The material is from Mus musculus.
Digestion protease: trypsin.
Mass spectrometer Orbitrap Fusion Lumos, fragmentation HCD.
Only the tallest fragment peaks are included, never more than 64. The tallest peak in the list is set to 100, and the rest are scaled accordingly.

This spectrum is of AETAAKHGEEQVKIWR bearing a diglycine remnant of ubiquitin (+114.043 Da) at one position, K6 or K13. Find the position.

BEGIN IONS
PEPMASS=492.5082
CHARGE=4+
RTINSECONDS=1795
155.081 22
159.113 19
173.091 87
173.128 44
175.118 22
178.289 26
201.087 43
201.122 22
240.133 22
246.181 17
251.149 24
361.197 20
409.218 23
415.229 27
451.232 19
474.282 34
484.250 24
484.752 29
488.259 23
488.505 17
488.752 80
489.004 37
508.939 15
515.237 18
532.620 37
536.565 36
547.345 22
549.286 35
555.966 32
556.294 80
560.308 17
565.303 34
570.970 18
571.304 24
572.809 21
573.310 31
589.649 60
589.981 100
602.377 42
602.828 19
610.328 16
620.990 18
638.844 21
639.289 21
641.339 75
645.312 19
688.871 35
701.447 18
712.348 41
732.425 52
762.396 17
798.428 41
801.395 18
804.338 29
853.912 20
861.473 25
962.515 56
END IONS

Modification site K6, peptide AETAAK[GG]HGEEQVKIWR. Evidence: y9++ at 572.809, y4+ at 602.377 and y10++ at 641.339. Fits K6. Does not fit K13.

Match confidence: high, 99%
Ions assigned: y1+ 175.118, y2+ 361.197, y3+ 474.282, y4+ 602.377, y5+ 701.447, y9++ 572.809, y10++ 641.339, y13+++ 555.966, y14+++ 589.649, b2+ 201.087, a2+ 173.091, y14+++ isotope 589.981